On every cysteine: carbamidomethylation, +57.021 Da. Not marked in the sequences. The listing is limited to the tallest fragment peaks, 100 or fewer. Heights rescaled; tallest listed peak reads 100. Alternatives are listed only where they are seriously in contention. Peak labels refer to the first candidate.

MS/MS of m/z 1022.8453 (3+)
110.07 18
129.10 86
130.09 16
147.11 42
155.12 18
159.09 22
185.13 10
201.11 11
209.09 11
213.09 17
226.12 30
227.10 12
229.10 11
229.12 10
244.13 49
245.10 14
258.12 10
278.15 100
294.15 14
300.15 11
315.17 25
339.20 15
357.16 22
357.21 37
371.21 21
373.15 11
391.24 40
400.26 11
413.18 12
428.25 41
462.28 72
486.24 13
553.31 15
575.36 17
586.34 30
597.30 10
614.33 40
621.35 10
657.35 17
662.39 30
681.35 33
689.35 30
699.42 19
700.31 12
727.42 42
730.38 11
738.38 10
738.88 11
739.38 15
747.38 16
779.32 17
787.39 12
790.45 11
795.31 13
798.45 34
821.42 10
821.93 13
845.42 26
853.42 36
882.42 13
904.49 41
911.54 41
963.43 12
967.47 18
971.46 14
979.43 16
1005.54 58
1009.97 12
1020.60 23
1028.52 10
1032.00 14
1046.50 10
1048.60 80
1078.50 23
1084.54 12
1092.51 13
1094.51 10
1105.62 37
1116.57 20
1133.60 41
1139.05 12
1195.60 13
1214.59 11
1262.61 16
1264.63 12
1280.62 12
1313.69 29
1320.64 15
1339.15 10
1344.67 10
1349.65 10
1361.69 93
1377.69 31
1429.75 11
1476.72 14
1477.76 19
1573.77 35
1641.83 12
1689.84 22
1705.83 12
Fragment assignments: 147.11 y1+ +K, 278.15 y2+ +M, 391.24 y3+ +I, 462.28 y4+ +A, 575.36 y5+ +I, 662.39 y6+ +S, 790.45 y7+ +Q, 904.49 y8+ +N, 1005.54 y9+ +T, 1133.60 y10+ +Q, 1264.63 y11+ +M, 1361.69 y12+ +P, 681.35 y12++, 1476.72 y13+ +D, 1573.77 y14+ +P, 787.39 y14++, 1009.97 y19++, 1078.50 y20++ +H, 244.13 b2+ +KD, 357.21 b3+ +L, 428.25 b4+ +A, 614.33 b5+ +W, 727.42 b6+ +I, 798.45 b7+ +A, 911.54 b8+ +L, 1048.60 b9+ +H, 1105.62 b10+ +G, 553.31 b10++, 747.38 b14++, 1705.83 b16+ +PD, 853.42 b16++, 967.47 b18++ +PM, 1139.05 b21++ +QTN, 129.10 y1-H2O+, 130.09 y1-NH3+, 1116.57 y10-NH3+, 1344.67 y12-NH3+, 1046.50 y20-CH4SO++, 226.12 b2-H2O+, 227.10 b2-NH3+, 339.20 b3-H2O+, 597.30 b5-NH3+, 738.38 b14-H2O++, 1641.83 b16-CH4SO+, 400.26 a4+, 586.34 a5+, 699.42 a6+, 1020.60 a9+, 185.13 int. LA, 201.11 int. PM-CO, 213.09 int. PD, 229.10 int. PM, 229.12 int. DL, 245.10 int. PM[Oxidation], 258.12 int. AW, 300.15 int. DLA, 357.16 int. PMQ, 371.21 int. LAW, 486.24 int. DLAW, 700.31 int. PMQTNQ, 110.07 Imm-H, 159.09 Imm-W, 738.88 b14-H2O++ M+1, 739.38 b14-H2O++ M+2
Ranking:
* KDLAWIALHGPM[Oxidation]GSPDPMQTNQSIAIMK, high
Modified residues: oxidation on M12; Chemical formula: C134H216N36O40S3; Calculated monoisotopic mass: 3065.5137 Da; Matched intensity: 76%; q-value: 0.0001

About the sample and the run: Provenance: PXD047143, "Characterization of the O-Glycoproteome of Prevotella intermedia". Species sampled: Prevotella intermedia ATCC 25611 = DSM 20706. Sample details: strain: ATCC 25611. Proteolysis was carried out with trypsin. Instrument used: Orbitrap Fusion Lumos.